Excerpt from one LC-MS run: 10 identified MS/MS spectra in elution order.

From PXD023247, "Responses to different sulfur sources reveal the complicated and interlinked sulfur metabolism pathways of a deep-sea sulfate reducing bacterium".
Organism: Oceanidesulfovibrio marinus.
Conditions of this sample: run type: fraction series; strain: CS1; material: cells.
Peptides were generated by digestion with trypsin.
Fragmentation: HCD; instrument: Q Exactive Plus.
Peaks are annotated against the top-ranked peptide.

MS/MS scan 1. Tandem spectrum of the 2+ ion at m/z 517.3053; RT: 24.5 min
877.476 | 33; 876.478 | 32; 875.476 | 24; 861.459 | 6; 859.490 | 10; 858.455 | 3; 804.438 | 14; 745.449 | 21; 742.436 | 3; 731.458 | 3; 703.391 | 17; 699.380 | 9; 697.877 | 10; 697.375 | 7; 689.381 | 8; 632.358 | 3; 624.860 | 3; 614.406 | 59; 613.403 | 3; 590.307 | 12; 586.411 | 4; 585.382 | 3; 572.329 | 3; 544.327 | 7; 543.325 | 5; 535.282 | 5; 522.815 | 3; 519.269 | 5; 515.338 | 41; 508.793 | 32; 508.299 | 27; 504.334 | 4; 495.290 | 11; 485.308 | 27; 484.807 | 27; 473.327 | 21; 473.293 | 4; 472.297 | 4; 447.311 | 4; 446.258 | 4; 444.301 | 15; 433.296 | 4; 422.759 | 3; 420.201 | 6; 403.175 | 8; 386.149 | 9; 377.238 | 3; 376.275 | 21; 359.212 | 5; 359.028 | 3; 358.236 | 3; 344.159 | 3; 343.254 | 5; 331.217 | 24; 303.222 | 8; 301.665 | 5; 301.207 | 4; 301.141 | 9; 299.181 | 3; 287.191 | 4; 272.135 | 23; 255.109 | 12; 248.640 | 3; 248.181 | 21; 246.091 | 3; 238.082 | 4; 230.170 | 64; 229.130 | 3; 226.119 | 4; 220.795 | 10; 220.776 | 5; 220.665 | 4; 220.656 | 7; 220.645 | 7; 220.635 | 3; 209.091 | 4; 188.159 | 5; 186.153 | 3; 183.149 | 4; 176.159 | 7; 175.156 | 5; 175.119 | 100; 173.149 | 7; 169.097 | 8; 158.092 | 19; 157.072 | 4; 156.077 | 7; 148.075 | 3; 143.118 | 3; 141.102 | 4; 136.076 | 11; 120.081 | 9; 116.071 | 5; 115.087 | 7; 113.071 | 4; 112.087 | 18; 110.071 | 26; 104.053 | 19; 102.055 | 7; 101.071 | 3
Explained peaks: 175.119 y1, 420.201 y3, 519.269 y4, 590.307 y5, 703.391 y6, 331.217 b1, 444.301 b2, 515.338 b3, 614.406 b4, 745.449 b5, 859.490 b6, 158.092 y1-NH3, 272.135 y2-NH3, 403.175 y3-NH3, 303.222 a1, 586.411 a4, 508.299 parent-H2O^2+, 508.793 parent-NH3^2+, 104.053 imm. M, 112.087 imm. R-NH3, 230.170 cleaved tag
Rank 1: [TMT6plex]-TLAVMNR
Est. probability: 99%
Other contenders: -
Chemical formula: C41[13C]4H81N12[15N]O12S
Precursor mass error: +0.7 ppm
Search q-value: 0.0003
Stretches of unproven order: none

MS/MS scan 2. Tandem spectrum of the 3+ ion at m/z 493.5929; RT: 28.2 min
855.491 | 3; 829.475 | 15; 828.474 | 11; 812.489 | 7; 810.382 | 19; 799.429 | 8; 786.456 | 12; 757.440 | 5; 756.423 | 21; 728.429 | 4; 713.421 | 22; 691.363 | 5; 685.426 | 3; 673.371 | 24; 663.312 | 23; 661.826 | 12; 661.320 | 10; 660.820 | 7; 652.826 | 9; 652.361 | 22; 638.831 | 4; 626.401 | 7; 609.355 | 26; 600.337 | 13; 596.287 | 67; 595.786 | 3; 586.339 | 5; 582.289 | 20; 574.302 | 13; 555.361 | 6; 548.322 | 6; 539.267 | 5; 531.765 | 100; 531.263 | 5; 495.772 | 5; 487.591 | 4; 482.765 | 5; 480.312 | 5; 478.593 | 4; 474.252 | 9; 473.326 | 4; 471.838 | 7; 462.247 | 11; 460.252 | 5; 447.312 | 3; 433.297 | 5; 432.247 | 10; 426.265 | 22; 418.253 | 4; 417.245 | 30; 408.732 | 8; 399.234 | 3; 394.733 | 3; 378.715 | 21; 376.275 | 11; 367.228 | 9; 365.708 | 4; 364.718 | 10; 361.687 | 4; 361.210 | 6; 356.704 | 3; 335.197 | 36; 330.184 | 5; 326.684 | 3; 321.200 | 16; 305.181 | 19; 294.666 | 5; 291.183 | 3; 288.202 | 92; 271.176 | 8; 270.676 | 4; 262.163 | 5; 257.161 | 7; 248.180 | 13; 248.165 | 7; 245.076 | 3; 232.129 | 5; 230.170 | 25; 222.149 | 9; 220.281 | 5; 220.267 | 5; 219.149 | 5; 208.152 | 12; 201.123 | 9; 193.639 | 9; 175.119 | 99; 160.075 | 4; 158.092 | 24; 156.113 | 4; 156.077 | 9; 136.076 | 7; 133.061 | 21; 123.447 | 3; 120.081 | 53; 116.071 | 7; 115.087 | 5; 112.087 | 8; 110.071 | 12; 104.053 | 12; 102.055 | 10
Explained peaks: 175.119 y1, 288.202 y2, 417.245 y3, 663.312 y5, 810.382 y6, 193.639 b1^2+, 222.149 b2^2+, 270.676 b3^2+, 335.197 b4^2+, 408.732 b5^2+, 474.252 b6^2+, 531.765 b7^2+, 596.287 b8^2+, 652.826 b9^2+, 158.092 y1-NH3, 271.176 y2-NH3, 399.234 y3-H2O, 426.265 b2-NH3, 262.163 b3-NH3^2+, 652.361 b4-NH3, 326.684 b4-NH3^2+, 799.429 b5-NH3, 487.591 parent-H2O^3+, 245.076 DE internal, 102.055 imm. E, 104.053 imm. M, 112.087 imm. R-NH3, 120.081 imm. F, 230.170 cleaved tag
Rank 1: [TMT6plex]-RGPEFMDELR
Est. probability: 99%
Other contenders: -
Chemical formula: C61[13C]4H104N17[15N]O19S
Precursor mass error: +1.2 ppm
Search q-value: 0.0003
Stretches of unproven order: none

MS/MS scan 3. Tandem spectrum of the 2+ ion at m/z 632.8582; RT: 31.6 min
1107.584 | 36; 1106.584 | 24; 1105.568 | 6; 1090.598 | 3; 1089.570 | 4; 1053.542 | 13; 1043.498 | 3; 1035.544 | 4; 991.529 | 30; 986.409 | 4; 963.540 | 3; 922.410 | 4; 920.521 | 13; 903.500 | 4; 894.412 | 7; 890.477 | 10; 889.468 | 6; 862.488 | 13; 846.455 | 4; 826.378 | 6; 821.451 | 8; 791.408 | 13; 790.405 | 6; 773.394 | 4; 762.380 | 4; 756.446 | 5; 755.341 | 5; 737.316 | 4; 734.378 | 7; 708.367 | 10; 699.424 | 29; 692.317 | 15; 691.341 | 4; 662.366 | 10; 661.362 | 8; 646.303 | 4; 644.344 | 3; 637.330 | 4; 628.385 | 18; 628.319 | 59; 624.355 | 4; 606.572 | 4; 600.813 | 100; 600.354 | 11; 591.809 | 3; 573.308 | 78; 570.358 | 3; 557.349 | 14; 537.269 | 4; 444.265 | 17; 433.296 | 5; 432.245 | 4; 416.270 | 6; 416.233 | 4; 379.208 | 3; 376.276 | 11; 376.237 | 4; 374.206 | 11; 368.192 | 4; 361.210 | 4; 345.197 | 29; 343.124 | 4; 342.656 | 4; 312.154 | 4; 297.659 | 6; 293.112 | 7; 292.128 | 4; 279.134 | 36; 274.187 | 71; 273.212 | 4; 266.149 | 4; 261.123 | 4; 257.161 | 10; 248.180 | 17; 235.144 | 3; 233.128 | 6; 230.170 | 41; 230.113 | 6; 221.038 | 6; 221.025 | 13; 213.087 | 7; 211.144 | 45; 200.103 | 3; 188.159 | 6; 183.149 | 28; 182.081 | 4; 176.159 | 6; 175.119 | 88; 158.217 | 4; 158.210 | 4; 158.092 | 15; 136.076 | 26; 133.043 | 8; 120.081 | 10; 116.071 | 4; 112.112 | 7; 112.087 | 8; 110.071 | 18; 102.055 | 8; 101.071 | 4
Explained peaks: 175.119 y1, 274.187 y2, 637.330 y5, 708.367 y6, 821.451 y7, 920.521 y8, 345.197 b1, 444.265 b2, 557.349 b3, 628.385 b4, 699.424 b5, 862.488 b6, 991.529 b7, 1090.598 b8, 158.092 y1-NH3, 257.161 y2-NH3, 691.341 y6-NH3, 903.500 y8-NH3, 416.270 a2, 963.540 a7, 102.055 imm. E, 112.087 imm. R-NH3, 136.076 imm. Y, 230.170 cleaved tag
Rank 1: [TMT6plex]-DVIAAYEVR
Est. probability: 99%
Other contenders: -
Chemical formula: C54[13C]4H94N13[15N]O17
Precursor mass error: -0.6 ppm
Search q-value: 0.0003
Stretches of unproven order: none

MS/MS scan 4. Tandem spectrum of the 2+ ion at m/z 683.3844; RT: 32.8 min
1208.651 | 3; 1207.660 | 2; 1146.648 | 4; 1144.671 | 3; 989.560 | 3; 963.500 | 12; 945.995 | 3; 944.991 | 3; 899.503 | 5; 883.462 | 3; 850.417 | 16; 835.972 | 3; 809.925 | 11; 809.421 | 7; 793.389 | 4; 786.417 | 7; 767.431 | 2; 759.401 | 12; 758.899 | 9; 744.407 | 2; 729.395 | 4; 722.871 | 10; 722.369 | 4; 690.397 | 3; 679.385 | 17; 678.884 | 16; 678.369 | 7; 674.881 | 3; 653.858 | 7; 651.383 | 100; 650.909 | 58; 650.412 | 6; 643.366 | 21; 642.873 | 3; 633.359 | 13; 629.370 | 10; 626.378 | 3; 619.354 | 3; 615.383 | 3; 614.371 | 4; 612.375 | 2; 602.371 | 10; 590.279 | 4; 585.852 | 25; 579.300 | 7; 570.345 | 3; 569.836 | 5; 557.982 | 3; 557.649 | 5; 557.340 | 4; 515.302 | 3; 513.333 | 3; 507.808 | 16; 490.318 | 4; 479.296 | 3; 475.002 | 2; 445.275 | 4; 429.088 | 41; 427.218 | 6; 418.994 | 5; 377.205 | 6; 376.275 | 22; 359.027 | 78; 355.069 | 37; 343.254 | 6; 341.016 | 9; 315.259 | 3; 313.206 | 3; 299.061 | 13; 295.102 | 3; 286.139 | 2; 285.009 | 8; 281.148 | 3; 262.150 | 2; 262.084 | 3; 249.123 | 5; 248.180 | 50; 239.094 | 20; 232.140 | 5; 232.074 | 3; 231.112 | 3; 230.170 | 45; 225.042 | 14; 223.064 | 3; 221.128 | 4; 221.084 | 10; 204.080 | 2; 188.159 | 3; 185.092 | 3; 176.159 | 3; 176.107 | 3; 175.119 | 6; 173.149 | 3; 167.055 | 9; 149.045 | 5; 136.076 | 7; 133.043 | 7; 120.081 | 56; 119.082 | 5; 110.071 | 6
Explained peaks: 376.275 y1, 490.318 y2, 619.354 y3, 690.397 y4, 989.560 y6, 377.205 b1, 729.395 b4-H2O, 651.383 parent-CH4SO^2+, 230.170 cleaved tag
Rank 1: [TMT6plex]-M[Oxidation]WLAENK[TMT6plex]
Est. probability: 90%
Other contenders: -
Chemical formula: C56[13C]8H102N12[15N]2O16S
Precursor mass error: +1.1 ppm
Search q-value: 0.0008
Protein match: DKNYY family protein (E8L03_03295, A0ABX6NBP6)
Protein's organism: Oceanidesulfovibrio marinus
Stretches of unproven order: W2-L3

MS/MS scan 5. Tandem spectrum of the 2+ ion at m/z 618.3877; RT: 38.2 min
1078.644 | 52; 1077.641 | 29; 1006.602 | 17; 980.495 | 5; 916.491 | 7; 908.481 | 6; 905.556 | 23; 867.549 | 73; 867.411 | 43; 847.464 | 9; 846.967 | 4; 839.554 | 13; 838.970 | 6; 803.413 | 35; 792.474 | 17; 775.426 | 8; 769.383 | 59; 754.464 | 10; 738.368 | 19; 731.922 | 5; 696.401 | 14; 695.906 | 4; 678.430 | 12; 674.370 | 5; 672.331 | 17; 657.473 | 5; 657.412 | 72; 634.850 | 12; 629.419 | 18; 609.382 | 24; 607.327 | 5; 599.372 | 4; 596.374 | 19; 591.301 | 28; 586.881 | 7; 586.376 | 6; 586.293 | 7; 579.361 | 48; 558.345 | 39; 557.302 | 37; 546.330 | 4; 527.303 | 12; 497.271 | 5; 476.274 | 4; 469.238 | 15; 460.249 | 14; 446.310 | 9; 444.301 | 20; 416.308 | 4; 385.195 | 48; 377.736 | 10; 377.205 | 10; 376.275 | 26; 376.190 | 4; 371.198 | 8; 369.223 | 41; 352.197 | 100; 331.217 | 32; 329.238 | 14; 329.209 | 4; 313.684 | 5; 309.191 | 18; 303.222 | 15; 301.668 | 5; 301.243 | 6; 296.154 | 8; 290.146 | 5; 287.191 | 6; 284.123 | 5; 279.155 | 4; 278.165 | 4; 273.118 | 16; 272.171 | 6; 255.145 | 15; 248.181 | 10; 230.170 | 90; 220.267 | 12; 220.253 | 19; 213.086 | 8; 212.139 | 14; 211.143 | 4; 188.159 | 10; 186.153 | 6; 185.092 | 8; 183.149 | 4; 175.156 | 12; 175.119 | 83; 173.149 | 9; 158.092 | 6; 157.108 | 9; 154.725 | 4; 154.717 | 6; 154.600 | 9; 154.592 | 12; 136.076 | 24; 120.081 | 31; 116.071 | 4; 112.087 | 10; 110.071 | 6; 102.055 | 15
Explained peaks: 175.119 y1, 272.171 y2, 369.223 y3, 579.361 y5, 678.430 y6, 792.474 y7, 905.556 y8, 331.217 b1, 444.301 b2, 558.345 b3, 657.412 b4, 754.464 b5, 867.549 b6, 157.108 y1-H2O, 158.092 y1-NH3, 255.145 y2-NH3, 352.197 y3-NH3, 303.222 a1, 416.308 a2, 629.419 a4, 839.554 a6, 609.382 parent-H2O^2+, 112.087 imm. R-NH3, 230.170 cleaved tag
Rank 1: [TMT6plex]-TLNVPLPPR
Est. probability: 99%
Other contenders: -
Chemical formula: C54[13C]4H99N14[15N]O14
Precursor mass error: +0.6 ppm
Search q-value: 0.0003
Protein match: Histone deacetylase (DQK91_07335, A0A6P1ZJ03)
Protein's organism: Oceanidesulfovibrio marinus
Stretches of unproven order: none

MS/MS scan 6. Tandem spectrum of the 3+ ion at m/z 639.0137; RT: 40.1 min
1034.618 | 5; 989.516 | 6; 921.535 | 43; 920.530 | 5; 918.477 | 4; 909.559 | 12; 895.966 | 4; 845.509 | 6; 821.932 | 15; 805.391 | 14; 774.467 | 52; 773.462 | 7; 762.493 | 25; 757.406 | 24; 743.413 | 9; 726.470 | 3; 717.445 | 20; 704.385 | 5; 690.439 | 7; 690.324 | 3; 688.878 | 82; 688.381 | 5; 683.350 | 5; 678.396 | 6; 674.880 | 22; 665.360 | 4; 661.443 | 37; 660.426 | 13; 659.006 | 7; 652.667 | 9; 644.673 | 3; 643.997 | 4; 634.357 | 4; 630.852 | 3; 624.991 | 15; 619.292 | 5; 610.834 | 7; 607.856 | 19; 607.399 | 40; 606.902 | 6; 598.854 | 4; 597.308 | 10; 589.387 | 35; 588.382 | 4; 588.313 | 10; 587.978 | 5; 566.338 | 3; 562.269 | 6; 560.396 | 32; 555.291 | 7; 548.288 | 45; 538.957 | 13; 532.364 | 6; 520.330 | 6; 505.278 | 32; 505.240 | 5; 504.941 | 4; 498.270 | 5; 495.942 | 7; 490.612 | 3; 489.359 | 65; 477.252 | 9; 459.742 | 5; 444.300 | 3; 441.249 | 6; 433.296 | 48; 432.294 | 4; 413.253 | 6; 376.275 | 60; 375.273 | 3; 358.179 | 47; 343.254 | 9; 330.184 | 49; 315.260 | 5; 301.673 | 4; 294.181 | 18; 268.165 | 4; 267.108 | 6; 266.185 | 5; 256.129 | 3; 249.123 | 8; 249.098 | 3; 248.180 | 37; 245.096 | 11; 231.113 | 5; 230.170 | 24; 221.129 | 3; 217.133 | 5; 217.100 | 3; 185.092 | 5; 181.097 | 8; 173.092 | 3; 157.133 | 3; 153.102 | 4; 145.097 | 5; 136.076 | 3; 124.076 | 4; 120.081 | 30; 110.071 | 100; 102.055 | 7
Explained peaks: 376.275 y1, 433.296 y2, 520.330 y3, 678.396 y5, 805.391 b5, 918.477 b6, 989.516 b7, 102.055 imm. E, 120.081 imm. F, 136.076 imm. Y, 230.170 cleaved tag
Rank 1: [TMT6plex]-YPDAELAFTGTSGK[TMT6plex]
Est. probability: 90%
Other contenders: -
Chemical formula: C81[13C]8H137N17[15N]2O27
Precursor mass error: +2.7 ppm
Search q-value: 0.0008
Protein match: CoA protein activase (DQK91_20115, A0A6P1ZAP5)
Protein's organism: Oceanidesulfovibrio marinus
Stretches of unproven order: Y1-E5, F8-T9, G10-T11

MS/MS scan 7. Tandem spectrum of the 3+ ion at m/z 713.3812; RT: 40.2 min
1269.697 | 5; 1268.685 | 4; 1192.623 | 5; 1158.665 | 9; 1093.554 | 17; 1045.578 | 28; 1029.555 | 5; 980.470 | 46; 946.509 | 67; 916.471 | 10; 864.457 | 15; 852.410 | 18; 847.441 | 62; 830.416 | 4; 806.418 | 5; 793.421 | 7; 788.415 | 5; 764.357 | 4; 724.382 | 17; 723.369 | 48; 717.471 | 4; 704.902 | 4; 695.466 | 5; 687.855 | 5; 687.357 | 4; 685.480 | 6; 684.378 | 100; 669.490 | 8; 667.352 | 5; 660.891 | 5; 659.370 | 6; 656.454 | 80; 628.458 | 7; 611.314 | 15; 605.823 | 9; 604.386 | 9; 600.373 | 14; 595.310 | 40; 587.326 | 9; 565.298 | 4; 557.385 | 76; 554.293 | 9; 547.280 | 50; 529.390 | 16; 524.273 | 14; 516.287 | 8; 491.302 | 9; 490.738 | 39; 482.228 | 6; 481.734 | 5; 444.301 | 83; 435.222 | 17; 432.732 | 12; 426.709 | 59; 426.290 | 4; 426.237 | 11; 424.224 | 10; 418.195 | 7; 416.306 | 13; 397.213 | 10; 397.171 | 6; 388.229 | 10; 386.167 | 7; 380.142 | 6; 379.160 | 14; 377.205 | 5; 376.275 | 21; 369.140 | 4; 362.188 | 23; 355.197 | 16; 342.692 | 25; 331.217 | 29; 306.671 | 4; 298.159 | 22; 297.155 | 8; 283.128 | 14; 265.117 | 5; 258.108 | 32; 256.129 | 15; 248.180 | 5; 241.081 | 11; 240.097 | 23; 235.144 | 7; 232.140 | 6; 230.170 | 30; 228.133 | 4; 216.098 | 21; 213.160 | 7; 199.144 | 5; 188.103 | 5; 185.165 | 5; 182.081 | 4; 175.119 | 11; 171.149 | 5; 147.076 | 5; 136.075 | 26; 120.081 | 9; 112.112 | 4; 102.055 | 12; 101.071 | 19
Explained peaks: 175.119 y1, 232.140 y2, 388.229 y4, 516.287 y5, 587.326 y6, 684.378 y7, 342.692 y7^2+, 847.441 y8, 424.224 y8^2+, 946.509 y9, 1045.578 y10, 1158.665 y11, 377.205 b1, 524.273 b2, 595.310 b3, 723.369 b4, 852.410 b5, 980.470 b6, 1093.554 b7, 1192.623 b8, 667.352 y7-NH3, 830.416 y8-NH3, 1269.697 y12-NH3, 659.370 b4-CH4SO, 788.415 b5-CH4SO, 916.471 b6-CH4SO, 1029.555 b7-CH4SO, 297.155 PAQ internal, 386.167 QEQ internal, 101.071 imm. Q, 102.055 imm. E, 120.081 imm. F, 136.075 imm. Y, 230.170 cleaved tag
Rank 1: [TMT6plex]-M[Oxidation]FAQEQLVVYPAQGVGR
Est. probability: 99%
Other contenders: -
Chemical formula: C93[13C]4H153N24[15N]O27S
Precursor mass error: +1.2 ppm
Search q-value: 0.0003
Stretches of unproven order: G14-V15

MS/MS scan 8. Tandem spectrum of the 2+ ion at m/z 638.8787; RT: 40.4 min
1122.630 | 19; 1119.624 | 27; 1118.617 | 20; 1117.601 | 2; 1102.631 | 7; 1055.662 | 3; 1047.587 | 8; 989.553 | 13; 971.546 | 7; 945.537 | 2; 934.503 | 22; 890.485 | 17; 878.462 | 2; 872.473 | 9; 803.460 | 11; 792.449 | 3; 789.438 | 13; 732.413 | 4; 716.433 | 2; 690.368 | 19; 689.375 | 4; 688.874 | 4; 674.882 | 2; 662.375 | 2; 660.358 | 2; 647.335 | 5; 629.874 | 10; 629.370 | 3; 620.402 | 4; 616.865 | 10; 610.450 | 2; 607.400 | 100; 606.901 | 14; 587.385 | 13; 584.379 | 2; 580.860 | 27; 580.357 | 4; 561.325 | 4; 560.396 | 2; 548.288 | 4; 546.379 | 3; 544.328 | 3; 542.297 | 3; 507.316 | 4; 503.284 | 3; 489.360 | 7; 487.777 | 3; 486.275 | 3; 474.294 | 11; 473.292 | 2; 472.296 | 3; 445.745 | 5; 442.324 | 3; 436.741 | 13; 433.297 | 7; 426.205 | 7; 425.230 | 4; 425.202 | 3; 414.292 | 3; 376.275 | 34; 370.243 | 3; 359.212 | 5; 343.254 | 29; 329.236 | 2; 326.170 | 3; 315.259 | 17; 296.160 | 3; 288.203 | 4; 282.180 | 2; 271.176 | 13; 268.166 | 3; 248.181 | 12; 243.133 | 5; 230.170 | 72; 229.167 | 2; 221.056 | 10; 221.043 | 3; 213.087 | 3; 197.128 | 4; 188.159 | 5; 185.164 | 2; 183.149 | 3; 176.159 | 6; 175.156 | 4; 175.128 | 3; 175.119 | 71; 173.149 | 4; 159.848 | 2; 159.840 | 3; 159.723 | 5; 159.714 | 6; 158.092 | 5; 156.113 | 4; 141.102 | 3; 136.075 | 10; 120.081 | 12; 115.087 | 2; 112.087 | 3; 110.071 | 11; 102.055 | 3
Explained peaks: 175.119 y1, 288.203 y2, 587.385 y5, 716.433 y6, 803.460 y7, 934.503 y8, 343.254 b1, 474.294 b2, 561.325 b3, 690.368 b4, 789.438 b5, 890.485 b6, 989.553 b7, 1102.631 b8, 158.092 y1-NH3, 271.176 y2-NH3, 370.243 y3-NH3, 872.473 b6-H2O, 971.546 b7-H2O, 315.259 a1, 662.375 a4, 629.874 parent-H2O^2+, 102.055 imm. E, 112.087 imm. R-NH3, 230.170 cleaved tag
Rank 1: [TMT6plex]-LMSEVTVIR
Est. probability: 99%
Other contenders: -
Chemical formula: C53[13C]4H102N13[15N]O16S
Precursor mass error: +0.4 ppm
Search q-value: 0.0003
Protein match: Protein-glutamate methylesterase/protein-glutamine glutaminase (cheB, A0ABX6NEQ0)
Protein's organism: Oceanidesulfovibrio marinus
Stretches of unproven order: none

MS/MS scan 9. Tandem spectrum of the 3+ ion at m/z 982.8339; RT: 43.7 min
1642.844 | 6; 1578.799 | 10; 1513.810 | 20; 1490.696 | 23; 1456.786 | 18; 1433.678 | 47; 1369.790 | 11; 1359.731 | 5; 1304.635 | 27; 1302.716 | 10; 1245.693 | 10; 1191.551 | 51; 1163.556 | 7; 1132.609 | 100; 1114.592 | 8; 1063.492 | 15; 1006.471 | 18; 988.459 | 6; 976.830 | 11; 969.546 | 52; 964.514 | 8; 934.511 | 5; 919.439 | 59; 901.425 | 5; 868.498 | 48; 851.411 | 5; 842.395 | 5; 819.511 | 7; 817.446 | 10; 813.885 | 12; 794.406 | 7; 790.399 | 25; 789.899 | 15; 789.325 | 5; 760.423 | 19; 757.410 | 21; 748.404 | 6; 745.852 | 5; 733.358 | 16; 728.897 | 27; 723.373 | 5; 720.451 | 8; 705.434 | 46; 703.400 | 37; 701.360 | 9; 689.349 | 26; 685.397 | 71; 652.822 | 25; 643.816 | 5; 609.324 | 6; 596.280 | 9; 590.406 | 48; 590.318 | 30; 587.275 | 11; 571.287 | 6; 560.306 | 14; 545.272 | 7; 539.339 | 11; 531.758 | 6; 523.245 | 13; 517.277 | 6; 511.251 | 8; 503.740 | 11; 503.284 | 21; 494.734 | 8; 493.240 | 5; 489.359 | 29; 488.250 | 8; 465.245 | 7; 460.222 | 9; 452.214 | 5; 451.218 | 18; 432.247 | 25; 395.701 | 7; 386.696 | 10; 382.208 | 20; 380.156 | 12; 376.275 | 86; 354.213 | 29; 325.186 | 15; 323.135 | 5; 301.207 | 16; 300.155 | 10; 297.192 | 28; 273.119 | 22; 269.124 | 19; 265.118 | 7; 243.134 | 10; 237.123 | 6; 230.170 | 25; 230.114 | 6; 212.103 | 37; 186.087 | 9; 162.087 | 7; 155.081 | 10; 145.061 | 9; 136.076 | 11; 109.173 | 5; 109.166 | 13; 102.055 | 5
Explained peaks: 376.275 y1, 489.359 y2, 590.406 y3, 705.434 y4, 868.498 y5, 969.546 y6, 1132.609 y7, 1245.693 y8, 1302.716 y9, 1359.731 y10, 1456.786 y11, 728.897 y11^2+, 1513.810 y12, 757.410 y12^2+, 1642.844 y13, 301.207 b1, 432.247 b2, 560.306 b3, 689.349 b4, 790.399 b5, 919.439 b6, 1006.471 b7, 1063.492 b8, 1191.551 b9, 1304.635 b10, 1433.678 b11, 1490.696 b12, 1114.592 y7-H2O, 748.404 y12-H2O^2+, 901.425 b6-H2O, 988.459 b7-H2O, 1163.556 a9, 976.830 parent-H2O^3+, 145.061 SG internal, 155.081 GP internal, 186.087 GQ internal, 212.103 GPG internal, 237.123 YT-CO internal, 243.134 LE internal, 265.118 YT internal, 269.124 GPGG internal, 273.119 SGQ internal, 300.155 LEG internal, 325.186 PGGI internal, 488.250 PGGIY internal, 102.055 imm. E, 136.076 imm. Y, 230.170 cleaved tag
Rank 1: [TMT6plex]-AMQETESGQLEGPGGIYTYDTLK[TMT6plex]
Est. probability: 99%
Other contenders: -
Chemical formula: C123[13C]8H206N28[15N]2O44S
Precursor mass error: +2.2 ppm
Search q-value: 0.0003
Stretches of unproven order: none

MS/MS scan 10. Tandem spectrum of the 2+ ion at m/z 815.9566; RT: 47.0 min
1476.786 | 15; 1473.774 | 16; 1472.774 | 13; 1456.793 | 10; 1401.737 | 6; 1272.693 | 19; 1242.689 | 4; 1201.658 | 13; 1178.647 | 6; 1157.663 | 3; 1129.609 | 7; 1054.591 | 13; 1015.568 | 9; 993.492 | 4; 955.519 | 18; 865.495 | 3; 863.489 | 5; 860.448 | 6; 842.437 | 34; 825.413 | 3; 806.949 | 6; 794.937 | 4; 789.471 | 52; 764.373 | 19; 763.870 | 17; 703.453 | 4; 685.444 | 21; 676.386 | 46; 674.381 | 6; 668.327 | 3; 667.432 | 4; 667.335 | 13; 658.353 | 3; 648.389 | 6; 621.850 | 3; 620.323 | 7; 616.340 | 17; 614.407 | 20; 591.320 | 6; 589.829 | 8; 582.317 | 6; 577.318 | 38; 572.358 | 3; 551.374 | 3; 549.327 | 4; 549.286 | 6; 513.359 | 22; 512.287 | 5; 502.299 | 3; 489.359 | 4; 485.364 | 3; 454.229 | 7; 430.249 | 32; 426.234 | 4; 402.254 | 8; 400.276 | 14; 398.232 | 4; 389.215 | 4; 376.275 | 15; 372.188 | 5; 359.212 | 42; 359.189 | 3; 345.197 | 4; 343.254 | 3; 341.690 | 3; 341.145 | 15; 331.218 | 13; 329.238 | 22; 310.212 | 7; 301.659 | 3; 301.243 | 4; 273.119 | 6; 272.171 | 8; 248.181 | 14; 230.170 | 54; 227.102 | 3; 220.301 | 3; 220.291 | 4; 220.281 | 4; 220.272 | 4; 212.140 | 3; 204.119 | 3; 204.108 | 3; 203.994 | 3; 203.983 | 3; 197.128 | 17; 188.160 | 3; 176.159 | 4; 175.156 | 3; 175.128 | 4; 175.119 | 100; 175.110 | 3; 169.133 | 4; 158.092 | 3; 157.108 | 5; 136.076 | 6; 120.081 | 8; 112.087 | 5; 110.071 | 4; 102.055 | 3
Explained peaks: 175.119 y1, 389.215 y3, 502.299 y4, 616.340 y5, 842.437 y7, 955.519 y8, 1054.591 y9, 1201.658 y10, 1272.693 y11, 359.212 b1, 430.249 b2, 577.318 b3, 676.386 b4, 789.471 b5, 1015.568 b7, 1129.609 b8, 1242.689 b9, 1456.793 b11, 157.108 y1-H2O, 158.092 y1-NH3, 273.119 y2-NH3, 372.188 y3-NH3, 825.413 y7-NH3, 331.218 a1, 402.254 a2, 549.327 a3, 648.389 a4, 806.949 parent-H2O^2+, 227.102 PE internal, 310.212 VLP internal, 341.145 PEN internal, 454.229 LPEN internal, 668.327 PENIVD internal, 102.055 imm. E, 112.087 imm. R-NH3, 120.081 imm. F, 230.170 cleaved tag
Rank 1: [TMT6plex]-EAFVLPENIVDR
Est. probability: 99%
Other contenders: -
Chemical formula: C71[13C]4H120N17[15N]O22
Precursor mass error: +3.5 ppm
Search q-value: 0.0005
Protein match: 2-oxoglutarate oxidoreductase (DQK91_04190, A0A6P1ZN89)
Protein's organism: Oceanidesulfovibrio marinus
Stretches of unproven order: P6-E7, V10-D11